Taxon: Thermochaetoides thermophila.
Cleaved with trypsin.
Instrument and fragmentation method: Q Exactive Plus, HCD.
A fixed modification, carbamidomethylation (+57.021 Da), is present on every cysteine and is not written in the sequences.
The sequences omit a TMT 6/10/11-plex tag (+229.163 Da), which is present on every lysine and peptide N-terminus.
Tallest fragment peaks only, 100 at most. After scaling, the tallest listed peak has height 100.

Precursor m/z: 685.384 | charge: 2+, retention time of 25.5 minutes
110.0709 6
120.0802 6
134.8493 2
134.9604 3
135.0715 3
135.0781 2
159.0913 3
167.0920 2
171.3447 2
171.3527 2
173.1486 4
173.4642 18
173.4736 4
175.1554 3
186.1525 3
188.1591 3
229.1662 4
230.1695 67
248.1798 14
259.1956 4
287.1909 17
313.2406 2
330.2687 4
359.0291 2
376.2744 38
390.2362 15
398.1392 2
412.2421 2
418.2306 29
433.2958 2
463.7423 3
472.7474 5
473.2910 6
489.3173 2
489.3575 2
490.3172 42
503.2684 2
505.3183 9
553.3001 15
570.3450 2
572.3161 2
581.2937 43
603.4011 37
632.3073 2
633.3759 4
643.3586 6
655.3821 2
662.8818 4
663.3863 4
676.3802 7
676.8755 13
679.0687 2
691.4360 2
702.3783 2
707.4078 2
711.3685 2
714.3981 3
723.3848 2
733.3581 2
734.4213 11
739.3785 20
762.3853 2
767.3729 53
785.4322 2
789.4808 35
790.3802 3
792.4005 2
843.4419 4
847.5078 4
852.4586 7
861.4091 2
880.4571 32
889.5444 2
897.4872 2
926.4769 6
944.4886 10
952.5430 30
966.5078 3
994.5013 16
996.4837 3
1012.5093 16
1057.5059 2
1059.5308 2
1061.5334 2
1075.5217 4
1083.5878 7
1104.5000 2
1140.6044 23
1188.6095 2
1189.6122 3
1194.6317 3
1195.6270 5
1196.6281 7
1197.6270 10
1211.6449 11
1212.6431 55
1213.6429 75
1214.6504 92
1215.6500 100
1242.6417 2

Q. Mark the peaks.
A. y1 +K = 376.2744; y2 +N = 490.3172; y3 +I = 603.4011; y4 +W = 789.4808; y5 +Y = 952.5430; y6 +M = 1083.5878; b1 +G = 287.1909; b2 +M = 418.2306; b3 +Y = 581.2937; b4 +W = 767.3729; b5 +I = 880.4571; b6 +N = 994.5013; y2-NH3 = 473.2910; a1 = 259.1956; a2 = 390.2362; a3 = 553.3001; a4 = 739.3785; a5 = 852.4586; a6 = 966.5078; p-H2O++ = 676.3802; p-NH3++ = 676.8755; imm(W) = 159.0913; tag ion = 230.1695

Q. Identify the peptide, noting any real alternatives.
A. GMYWINK, probability 99%

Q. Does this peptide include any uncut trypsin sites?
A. It has none.

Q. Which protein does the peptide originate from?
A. SH3b domain-containing protein (CTHT_0064900, G0SG36, Chaetomium thermophilum), residues 121 to 127.

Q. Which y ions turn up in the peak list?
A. y1, y2, y3, y4, y5 and y6.

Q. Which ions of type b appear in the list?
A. b1, b2, b3, b4, b5 and b6.